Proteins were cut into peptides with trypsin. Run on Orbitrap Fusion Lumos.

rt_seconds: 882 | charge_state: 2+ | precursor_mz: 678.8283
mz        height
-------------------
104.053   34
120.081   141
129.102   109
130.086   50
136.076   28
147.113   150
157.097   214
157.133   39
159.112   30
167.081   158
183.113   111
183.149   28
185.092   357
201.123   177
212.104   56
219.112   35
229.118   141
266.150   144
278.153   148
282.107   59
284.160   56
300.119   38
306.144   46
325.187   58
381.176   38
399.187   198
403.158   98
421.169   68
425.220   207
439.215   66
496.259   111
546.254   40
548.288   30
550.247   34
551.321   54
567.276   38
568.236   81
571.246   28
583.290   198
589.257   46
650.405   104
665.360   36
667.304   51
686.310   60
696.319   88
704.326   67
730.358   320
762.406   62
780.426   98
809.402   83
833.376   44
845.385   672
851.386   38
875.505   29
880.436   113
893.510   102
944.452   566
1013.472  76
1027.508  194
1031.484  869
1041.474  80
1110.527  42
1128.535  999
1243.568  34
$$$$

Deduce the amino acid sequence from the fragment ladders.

Converting the precursor at m/z 678.8283 (2+) to neutral mass gives 1355.642 Da.

y series from the C-terminal end, starting value H2O + H+ (19.018):
y1 147.113: +128.095 = K
y2 278.153: +131.040 = M
y3 425.220: +147.067 = F
y4 496.259: +71.039 = A
y5 583.290: +87.031 = S
y6 730.358: +147.068 = F
y7 845.385: +115.027 = D
y8 944.452: +99.067 = V
y9 1031.484: +87.032 = S
y10 1128.535: +97.051 = P
y11 1243.568: +115.033 = D
From the final y ion to the full peptide (MH+): 113.08 = L/I

The match is LDPSVDFSAFMK (calculated mass 1355.643 Da). The ladders do not distinguish L from I.

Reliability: confident, 99%
Peaks accounted for: 147.113 -> y1 | 278.153 -> y2 | 425.220 -> y3 | 496.259 -> y4 | 583.290 -> y5 | 730.358 -> y6 | 845.385 -> y7 | 944.452 -> y8 | 1031.484 -> y9 | 1128.535 -> y10 | 1243.568 -> y11 | 229.118 -> b2 | 129.102 -> y1-H2O | 130.086 -> y1-NH3 | 1013.472 -> y9-H2O | 1110.527 -> y10-H2O | 201.123 -> a2 | 157.097 -> int. PS-CO | 167.081 -> int. PS-H2O | 185.092 -> int. PS | 219.112 -> int. AF | 266.150 -> int. PSV-H2O | 282.107 -> int. DPS-H2O | 284.160 -> int. PSV | 300.119 -> int. DPS | 306.144 -> int. FSA | 399.187 -> int. DPSV | 421.169 -> int. DFSA | 546.254 -> int. PSVDF | 104.053 -> immonium M | 120.081 -> immonium F